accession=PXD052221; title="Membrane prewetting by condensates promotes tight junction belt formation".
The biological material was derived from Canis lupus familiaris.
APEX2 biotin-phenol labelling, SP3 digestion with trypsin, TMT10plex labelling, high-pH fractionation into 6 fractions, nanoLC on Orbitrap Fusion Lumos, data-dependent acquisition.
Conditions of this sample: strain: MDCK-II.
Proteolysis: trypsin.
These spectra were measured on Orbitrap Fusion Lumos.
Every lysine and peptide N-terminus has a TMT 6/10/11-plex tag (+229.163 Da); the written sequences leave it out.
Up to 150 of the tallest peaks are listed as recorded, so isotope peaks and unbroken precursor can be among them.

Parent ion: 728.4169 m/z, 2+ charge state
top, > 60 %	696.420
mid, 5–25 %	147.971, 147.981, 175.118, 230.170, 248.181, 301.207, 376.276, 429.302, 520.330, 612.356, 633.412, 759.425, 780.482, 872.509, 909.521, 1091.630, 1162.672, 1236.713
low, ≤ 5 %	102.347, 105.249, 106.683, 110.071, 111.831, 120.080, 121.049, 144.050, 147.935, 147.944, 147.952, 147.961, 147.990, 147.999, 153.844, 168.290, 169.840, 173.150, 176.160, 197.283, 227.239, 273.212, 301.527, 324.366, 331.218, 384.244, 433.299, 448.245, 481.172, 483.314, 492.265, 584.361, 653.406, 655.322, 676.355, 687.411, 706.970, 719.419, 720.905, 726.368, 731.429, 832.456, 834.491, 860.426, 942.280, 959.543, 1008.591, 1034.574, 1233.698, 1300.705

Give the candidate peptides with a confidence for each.
- AM[Oxidation]VEFLSGK (0.99)

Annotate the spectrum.
F immonium = 120.080 | cleaved tag = 230.170 | a1 = 273.212 | b1 = 301.207 | y1 = 376.276 | b2-CH4SO = 384.244 | y2 = 433.299 | b2 = 448.245 | b3-CH4SO = 483.314 | y3 = 520.330 | b4-CH4SO = 612.356 | y4 = 633.412 | b4 = 676.355 | precursor-CH4SO++ = 696.420 | precursor-H2O++ = 719.419 | b5-CH4SO = 759.425 | y5 = 780.482 | b6-CH4SO = 872.509 | y6 = 909.521 | b7-CH4SO = 959.543 | y7 = 1008.591 | y8-CH4SO = 1091.630

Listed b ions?
b1, b2 and b4.